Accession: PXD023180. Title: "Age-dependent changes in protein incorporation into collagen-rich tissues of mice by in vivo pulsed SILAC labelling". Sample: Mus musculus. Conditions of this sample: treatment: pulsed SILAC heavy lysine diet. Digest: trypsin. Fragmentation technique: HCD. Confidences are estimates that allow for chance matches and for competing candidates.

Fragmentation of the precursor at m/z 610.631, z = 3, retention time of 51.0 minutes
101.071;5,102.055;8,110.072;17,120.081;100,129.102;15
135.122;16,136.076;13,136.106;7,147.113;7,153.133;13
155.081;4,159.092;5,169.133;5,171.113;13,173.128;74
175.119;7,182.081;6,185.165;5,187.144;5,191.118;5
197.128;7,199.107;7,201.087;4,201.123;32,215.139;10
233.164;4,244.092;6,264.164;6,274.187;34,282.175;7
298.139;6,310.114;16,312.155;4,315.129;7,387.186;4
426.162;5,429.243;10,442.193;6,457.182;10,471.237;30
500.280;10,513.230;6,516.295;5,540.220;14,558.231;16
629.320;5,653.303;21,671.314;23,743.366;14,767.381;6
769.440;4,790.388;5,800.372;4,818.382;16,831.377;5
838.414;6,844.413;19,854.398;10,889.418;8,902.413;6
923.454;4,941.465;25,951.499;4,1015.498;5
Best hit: DGHFTLFAPTNEAFEK[+6.0201] (0.99)
Mods: a heavy SILAC label on K16
Chemical formula: C78[13C]6H118N20O26
Theoretical neutral mass: 1828.8727 Da
Share of listed intensity explained: 63%
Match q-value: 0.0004
Protein: Periostin (Postn, Q62009)
Species: Mus musculus
Order not fixed by the main ion series: D1-H3
Fragment annotation:
imm F: 120.081
y8^2+: 471.237
y8: 941.465
b6: 671.314
b6-H2O: 653.303
y7: 844.413
imm H: 110.072
b3: 310.114
b7: 818.382
y1-H2O: 135.122
b5: 558.231
b5-H2O: 540.220
y6: 743.366
y1: 153.133
int PT-CO: 171.113
y4: 500.280
y3: 429.243
b4: 457.182
int TL: 215.139
imm E: 102.055
b8: 889.418
y1-NH3: 136.106
int NEA: 315.129
int PT: 199.107
y2: 282.175
int TL-H2O: 197.128
int PTNEA: 513.230
int PTNE: 442.193
int NE: 244.092
y2-H2O: 264.164
a7: 790.388
y5: 629.320
int TL-CO: 187.144
y8-H2O: 923.454
int EA: 201.087
b7-H2O: 800.372